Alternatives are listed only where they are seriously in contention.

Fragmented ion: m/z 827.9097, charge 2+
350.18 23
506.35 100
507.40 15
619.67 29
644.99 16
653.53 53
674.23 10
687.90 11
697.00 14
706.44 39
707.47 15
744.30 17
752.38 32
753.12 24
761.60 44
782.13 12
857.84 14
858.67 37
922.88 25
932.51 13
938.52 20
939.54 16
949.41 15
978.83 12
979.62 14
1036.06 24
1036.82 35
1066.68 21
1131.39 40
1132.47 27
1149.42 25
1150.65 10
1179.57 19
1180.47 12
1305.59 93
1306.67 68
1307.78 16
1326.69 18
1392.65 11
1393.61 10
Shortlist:
  NTLFLQMTSLRSED: 80%
  NTLFLQMTSIRSED: 20%
Identified fragments under the best match: {"y3": 350.18, "y4": 506.35, "y6": 706.44, "y8": 938.52, "y9": 1066.68, "y10": 1179.57, "y11": 1326.69, "b8": 949.41, "b9": 1036.82, "b10": 1149.42, "b11": 1305.59, "b11++": 653.53, "b12": 1392.65, "b12++": 697.00, "b13++": 761.60, "b8-NH3": 932.51, "y4 M+1": 507.40, "y6 M+1": 707.47, "y8 M+1": 939.54, "y10 M+1": 1180.47, "b11 M+1": 1306.67, "b12 M+1": 1393.61}

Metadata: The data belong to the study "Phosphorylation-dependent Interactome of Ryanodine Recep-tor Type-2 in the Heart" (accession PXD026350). Sample: Mus musculus. The study maps proteins that bind the cardiac ryanodine receptor RyR2 in mouse ventricles and asks how phosphorylation at serine 2814 changes these interactions. Wild-type ventricular lysates were pulled down with anti-RyR2 antibody, IgG isotype control or beads only. Parallel anti-RyR2 pull-downs were done from wild-type, S2814A (non-phosphorylatable) and S2814D (phosphomimetic) knock-in mice. The sample: material: heart ventricle lysate; treatment: IgG isotype control antibody. The digesting enzyme was trypsin. Instrument used: LTQ Orbitrap Discovery. Fragmentation used: CID. The fragment scans are low resolution (about ±0.5 m/z).